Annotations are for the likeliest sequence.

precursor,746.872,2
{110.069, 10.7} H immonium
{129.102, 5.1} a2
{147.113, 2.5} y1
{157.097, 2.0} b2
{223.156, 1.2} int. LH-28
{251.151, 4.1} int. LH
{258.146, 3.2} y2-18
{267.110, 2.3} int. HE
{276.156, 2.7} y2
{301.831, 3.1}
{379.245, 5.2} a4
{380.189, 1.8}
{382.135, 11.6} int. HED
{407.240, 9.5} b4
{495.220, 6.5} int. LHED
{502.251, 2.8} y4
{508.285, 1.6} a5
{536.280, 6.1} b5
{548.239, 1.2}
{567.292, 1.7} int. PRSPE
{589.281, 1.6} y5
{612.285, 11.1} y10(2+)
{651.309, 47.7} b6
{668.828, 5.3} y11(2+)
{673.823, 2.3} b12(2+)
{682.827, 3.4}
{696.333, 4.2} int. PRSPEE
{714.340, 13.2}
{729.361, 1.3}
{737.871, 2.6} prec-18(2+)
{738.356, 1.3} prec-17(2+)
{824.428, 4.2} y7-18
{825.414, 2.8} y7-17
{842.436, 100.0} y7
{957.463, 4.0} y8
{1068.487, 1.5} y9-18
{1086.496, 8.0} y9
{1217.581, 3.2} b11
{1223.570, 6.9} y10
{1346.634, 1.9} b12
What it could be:
#1 GVLHEDPRSPEEK - very strong, 99%
Share of listed intensity explained: 92%
Bond coverage: 9 of 12
From protein: RPEL repeat protein (SMACR_07386, A0A8S8ZGV9)
Protein's organism: Sordaria macrospora
Observed mass: 1491.729 Da
Cleavage: one end was not made by the enzyme

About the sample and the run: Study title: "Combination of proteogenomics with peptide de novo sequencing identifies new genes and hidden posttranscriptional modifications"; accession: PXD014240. The sample was taken from Sordaria macrospora. Digestion enzyme: trypsin.